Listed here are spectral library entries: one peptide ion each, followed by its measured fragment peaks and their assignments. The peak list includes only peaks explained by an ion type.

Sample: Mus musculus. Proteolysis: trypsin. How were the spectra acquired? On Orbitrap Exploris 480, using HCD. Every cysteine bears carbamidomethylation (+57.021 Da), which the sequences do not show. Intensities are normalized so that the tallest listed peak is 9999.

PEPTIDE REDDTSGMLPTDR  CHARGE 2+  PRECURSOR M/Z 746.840
175.120 / 9999 [y1]
401.179 / 3540 [b3]
471.221 / 2163 [y4-NH3]
516.206 / 5615 [b4]
737.840 / 2456 [precursor-H2O^2]
738.330 / 9413 [precursor-NH3^2]
892.352 / 1076 [b8]
977.471 / 5982 [y9]
1005.435 / 3125 [b9]
1092.502 / 2329 [y10]
1318.561 / 4561 [b12]
1336.566 / 1187 [y12]
P(correct): 0.99